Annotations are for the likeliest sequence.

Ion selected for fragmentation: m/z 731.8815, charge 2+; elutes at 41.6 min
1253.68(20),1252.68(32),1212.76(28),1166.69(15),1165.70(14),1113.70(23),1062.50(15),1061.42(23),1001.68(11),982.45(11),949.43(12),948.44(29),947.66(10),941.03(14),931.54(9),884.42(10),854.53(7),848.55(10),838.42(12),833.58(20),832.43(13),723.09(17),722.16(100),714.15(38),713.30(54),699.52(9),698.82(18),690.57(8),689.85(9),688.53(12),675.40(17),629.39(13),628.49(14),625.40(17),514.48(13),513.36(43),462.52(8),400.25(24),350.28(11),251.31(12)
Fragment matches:
- 251.31: b2
- 350.28: b3
- 462.52: y4
- 625.40: y5
- 675.40: y11++
- 838.42: b7
- 854.53: y7
- 1001.68: b8
- 1113.70: y9
- 1212.76: y10
Putative IDs: {"IHVMQNDYPALR[Label:13C(6)]": "99%"}
Mods: a heavy SILAC label on R12 | Molecular formula: C58[13C]6H101N19O18S | Precursor mass error: -0.6 ppm | Explained intensity: 19% | Cleavages seen: 6 of 11 | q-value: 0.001 | Protein's organism: Saccharomyces cerevisiae | Stretches of unproven order: M4-Q5, N6-D7, P9-R12

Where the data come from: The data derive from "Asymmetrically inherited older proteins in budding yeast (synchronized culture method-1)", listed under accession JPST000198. The sample derives from Saccharomyces cerevisiae. Recorded for this sample: material: mother cells; treatment: alpha-factor synchronization; time: one cell cycle after G1 release; fraction: fraction 15. Digested with trypsin. Spectra from LTQ Orbitrap. Fragment m/z values are accurate only to about 0.5.